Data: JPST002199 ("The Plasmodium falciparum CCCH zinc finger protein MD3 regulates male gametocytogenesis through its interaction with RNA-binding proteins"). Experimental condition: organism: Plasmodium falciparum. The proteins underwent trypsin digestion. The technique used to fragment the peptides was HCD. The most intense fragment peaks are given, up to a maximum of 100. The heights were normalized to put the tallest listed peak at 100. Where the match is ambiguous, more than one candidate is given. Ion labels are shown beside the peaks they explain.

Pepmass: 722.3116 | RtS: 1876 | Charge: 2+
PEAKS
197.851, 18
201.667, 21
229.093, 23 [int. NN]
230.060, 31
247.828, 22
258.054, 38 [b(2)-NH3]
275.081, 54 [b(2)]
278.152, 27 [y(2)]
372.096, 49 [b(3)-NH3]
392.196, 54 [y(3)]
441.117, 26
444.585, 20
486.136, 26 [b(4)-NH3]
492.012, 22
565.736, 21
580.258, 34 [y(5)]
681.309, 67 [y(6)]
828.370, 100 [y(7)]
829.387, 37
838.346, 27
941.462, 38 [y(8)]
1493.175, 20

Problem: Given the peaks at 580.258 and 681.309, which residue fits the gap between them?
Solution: The match is threonine (T): gap 101.051, residue mass 101.048.

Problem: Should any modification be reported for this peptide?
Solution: Yes (carbamidomethylation on C1).

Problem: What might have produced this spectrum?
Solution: {"C(cam)NNNIFTGMNMK": 0.99}

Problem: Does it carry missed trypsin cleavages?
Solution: It has none.

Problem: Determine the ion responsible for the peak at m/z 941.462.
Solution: m/z 941.462 is assigned as y(8), that is, the last 8 residues (IFTGMNMK), charge 1+.

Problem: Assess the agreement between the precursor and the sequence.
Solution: m/z calculated: 722.3125. Resulting error: -1.3 ppm.